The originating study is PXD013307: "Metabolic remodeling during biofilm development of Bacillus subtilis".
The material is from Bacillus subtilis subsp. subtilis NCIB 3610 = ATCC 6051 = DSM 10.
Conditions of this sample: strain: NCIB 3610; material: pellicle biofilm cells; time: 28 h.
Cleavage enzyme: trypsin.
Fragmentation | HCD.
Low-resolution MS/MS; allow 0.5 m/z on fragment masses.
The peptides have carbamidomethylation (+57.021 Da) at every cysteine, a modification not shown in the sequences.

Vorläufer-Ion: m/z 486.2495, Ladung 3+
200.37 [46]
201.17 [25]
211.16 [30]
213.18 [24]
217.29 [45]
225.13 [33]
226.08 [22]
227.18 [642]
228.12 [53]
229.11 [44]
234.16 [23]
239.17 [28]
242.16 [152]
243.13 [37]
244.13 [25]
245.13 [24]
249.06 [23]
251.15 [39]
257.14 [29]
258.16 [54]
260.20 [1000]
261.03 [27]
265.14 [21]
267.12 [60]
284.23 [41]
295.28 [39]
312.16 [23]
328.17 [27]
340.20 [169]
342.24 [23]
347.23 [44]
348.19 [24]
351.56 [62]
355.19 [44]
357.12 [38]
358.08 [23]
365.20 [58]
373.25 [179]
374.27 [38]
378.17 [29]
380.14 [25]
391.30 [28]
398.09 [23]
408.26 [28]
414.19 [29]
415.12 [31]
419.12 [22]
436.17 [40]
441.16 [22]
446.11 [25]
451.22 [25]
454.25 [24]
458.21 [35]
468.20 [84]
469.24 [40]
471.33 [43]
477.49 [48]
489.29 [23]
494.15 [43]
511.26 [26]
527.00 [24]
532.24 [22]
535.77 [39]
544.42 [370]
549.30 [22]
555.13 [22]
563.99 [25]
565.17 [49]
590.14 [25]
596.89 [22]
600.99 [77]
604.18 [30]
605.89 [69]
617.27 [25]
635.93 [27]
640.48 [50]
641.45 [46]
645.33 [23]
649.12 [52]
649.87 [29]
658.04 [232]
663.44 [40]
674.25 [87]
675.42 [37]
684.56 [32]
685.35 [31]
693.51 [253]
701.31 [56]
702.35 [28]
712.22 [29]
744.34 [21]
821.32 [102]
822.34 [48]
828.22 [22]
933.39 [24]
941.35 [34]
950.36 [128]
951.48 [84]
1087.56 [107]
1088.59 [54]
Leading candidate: AANIHEFWNNLK
Confidence: firm
Modified residues: none
Chemical formula: C67H97N19O18
Precursor error: +0.5 ppm
Share of listed intensity explained: 41%
Cleavages seen: 7 of 11
From protein: Polyketide synthase PksL (pksL, Q05470)
Neutral mass: 1455.727 Da
Residues whose order the peaks leave open: N3-I4, W8-N10, L11-K12
Assignments: y2-H2O 242.16, y2 260.20, y8 2+ 544.42, y10 2+ 658.04, y5 674.25, y5 13C 675.42, y11 2+ 693.51, y6 821.32, y6 13C 822.34, y7 950.36, y7 13C 951.48, y8 1087.56, y8 13C 1088.59